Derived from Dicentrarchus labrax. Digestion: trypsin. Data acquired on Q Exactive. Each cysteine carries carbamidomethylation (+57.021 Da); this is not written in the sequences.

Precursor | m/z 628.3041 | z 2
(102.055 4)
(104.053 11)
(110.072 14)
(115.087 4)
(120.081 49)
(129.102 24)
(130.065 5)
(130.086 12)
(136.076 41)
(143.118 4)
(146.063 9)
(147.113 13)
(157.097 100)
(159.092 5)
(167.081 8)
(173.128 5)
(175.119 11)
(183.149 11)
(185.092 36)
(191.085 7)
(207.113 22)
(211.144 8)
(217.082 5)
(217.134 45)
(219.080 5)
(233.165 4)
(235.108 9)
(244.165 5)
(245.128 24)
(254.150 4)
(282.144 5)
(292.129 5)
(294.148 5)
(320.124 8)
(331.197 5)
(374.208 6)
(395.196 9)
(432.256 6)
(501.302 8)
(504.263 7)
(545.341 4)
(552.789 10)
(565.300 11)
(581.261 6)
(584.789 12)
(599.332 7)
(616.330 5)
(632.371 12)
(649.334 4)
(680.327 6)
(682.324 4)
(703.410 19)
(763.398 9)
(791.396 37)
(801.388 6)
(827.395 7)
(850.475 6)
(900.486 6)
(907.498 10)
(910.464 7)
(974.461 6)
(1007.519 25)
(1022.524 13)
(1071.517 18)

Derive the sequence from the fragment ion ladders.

Precursor m/z 628.3041 at 2+ works out to 1254.594 Da neutral mass.

From the C-terminus, the y series, with water plus one proton (19.018) as its origin:
y1 147.113: +128.095 = K
y2 294.148: +147.035 = M(+15.99)
y3 395.196: +101.048 = T
y5 565.300: +170.104 = a gap consistent with A + V, or G + L/I
y6 680.327: +115.027 = D
y7 827.395: +147.068 = F
y8 974.461: +147.066 = F
y9 1071.517: +97.056 = P
Remainder from the last y ion to MH+: 184.08 = a gap consistent with P + S

b series | from N-terminus | start H+ (1.007):
b2 185.092: +184.085 = a gap consistent with P + S
b3 282.144: +97.052 = P

Sequence with mass gaps: <184.085>PFFD<170.104>TM(ox)K.

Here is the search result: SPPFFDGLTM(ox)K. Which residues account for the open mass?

184.085: SP, 184.085 by calculation
170.104: GL, 170.106 by calculation
Its calculated mass is 1254.595 Da, and the precursor gives 1254.594.

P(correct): 0.99
Fragment ions:
  157.097 a2
  120.081 imm. F
  185.092 b2
  1007.519 y9-CH4SO
  129.102 y1-H2O
  1071.517 y9
  147.113 y1
  584.789 y10^2
  130.086 y1-NH3
  565.300 y5
  104.053 imm. M
  552.789 y10-CH4SO^2
  763.398 y7-CH4SO
  395.196 y3
  167.081 b2-H2O
  320.124 FDG internal
  501.302 y5-CH4SO
  827.395 y7
  910.464 y8-CH4SO
  680.327 y6
  974.461 y8
  282.144 b3
  294.148 y2
  331.197 y3-CH4SO
  616.330 y6-CH4SO
  254.150 a3